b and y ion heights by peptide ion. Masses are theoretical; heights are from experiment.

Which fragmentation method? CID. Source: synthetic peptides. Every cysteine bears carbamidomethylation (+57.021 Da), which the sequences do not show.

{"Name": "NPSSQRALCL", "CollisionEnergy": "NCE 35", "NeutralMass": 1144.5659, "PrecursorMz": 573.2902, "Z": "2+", "peakList": [[212.103, 90, "b2"], [292.133, 580, "y2"], [299.135, 20, "b3"], [371.186, 30, "b7++"], [386.167, 20, "b4"], [405.217, 100, "y3"], [424.226, 60, "y7++"], [427.728, 60, "b8++"], [467.742, 110, "y8++"], [476.254, 70, "y4"], [507.743, 1000, "b9++"], [514.226, 30, "b5"], [516.269, 820, "y9++"], [632.355, 120, "y5"], [670.327, 100, "b6"], [741.364, 150, "b7"], [760.413, 110, "y6"], [847.445, 280, "y7"], [854.448, 800, "b8"], [934.477, 150, "y8"], [1014.479, 30, "b9"]]}

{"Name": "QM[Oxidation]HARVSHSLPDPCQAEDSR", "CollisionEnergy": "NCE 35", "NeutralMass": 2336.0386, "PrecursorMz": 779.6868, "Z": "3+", "peakList": [[262.151, 280, "y2"], [276.101, 40, "b2"], [320.653, 10, "b5++"], [370.187, 20, "b6++"], [377.178, 20, "y3"], [413.160, 10, "b3"], [433.177, 10, "y7++"], [482.233, 200, "b8++"], [484.197, 40, "b4"], [506.221, 20, "y4"], [525.749, 140, "b9++"], [539.217, 20, "y9++"], [577.258, 60, "y5"], [582.291, 380, "b10++"], [587.743, 400, "y10++"], [630.817, 40, "b11++"], [640.298, 10, "b5"], [644.285, 150, "y11++"], [688.330, 790, "b12++"], [705.316, 90, "y6"], [736.857, 90, "b13++"], [739.367, 50, "b6"], [756.331, 80, "y13++"], [799.847, 50, "y14++"], [816.872, 20, "b14++"], [826.399, 40, "b7"], [849.381, 30, "y15++"], [865.347, 20, "y7"], [880.901, 20, "b15++"], [916.420, 50, "b16++"], [927.432, 10, "y16++"], [962.400, 1000, "y8"], [963.458, 710, "b8"], [980.941, 30, "b17++"], [1031.480, 230, "y18++"], [1038.455, 290, "b18++"], [1050.490, 20, "b9"], [1077.427, 30, "y9"], [1163.574, 100, "b10"], [1174.479, 610, "y10"], [1287.563, 40, "y11"], [1374.595, 40, "y12"], [1375.654, 60, "b12"]]}

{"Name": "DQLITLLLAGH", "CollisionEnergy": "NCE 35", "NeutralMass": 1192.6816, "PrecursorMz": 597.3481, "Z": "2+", "peakList": [[213.098, 70, "y2"], [244.093, 350, "b2"], [284.135, 270, "y3"], [312.197, 20, "y6++"], [357.177, 470, "b3"], [397.219, 450, "y4"], [470.261, 510, "b4"], [475.805, 30, "y9++"], [510.303, 320, "y5"], [539.835, 40, "y10++"], [571.309, 180, "b5"], [623.388, 180, "y6"], [684.393, 150, "b6"], [724.435, 1000, "y7"], [797.477, 330, "b7"], [837.519, 600, "y8"], [910.561, 350, "b8"], [950.603, 450, "y9"], [981.598, 140, "b9"], [1038.619, 50, "b10"]]}

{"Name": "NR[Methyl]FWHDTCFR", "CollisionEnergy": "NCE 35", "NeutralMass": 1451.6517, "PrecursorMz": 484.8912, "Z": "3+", "peakList": [[175.119, 50, "y1"], [285.167, 70, "b2"], [292.136, 20, "y4++"], [309.661, 20, "b4++"], [322.187, 40, "y2"], [378.190, 510, "b5++"], [418.179, 360, "y6++"], [432.235, 170, "b3"], [435.704, 720, "b6++"], [511.219, 50, "y7++"], [566.243, 80, "b8++"], [583.266, 590, "y4"], [584.753, 130, "y8++"], [618.315, 300, "b4"], [639.777, 40, "b9++"], [669.812, 20, "y9++"], [698.293, 1000, "y5"], [755.374, 30, "b5"], [835.352, 80, "y6"]]}

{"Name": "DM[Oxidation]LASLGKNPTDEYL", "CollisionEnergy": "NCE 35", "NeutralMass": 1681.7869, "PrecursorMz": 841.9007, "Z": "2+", "peakList": [[263.070, 20, "b2"], [295.165, 80, "y2"], [376.154, 50, "b3"], [424.208, 20, "y3"], [447.191, 60, "b4"], [534.223, 30, "b5"], [539.235, 10, "y4"], [630.300, 70, "b12++"], [640.282, 20, "y5"], [647.307, 110, "b6"], [694.822, 390, "b13++"], [704.328, 50, "b7"], [710.870, 70, "y13++"], [737.335, 370, "y6"], [776.353, 1000, "b14++"], [784.387, 60, "y14++"], [832.423, 200, "b8"], [851.378, 60, "y7"], [946.466, 310, "b9"], [979.473, 60, "y8"], [1036.495, 250, "y9"], [1043.519, 20, "b10"], [1144.567, 80, "b11"], [1149.579, 60, "y10"], [1236.611, 100, "y11"], [1259.594, 120, "b12"], [1307.648, 30, "y12"], [1388.636, 150, "b13"], [1420.732, 10, "y13"]]}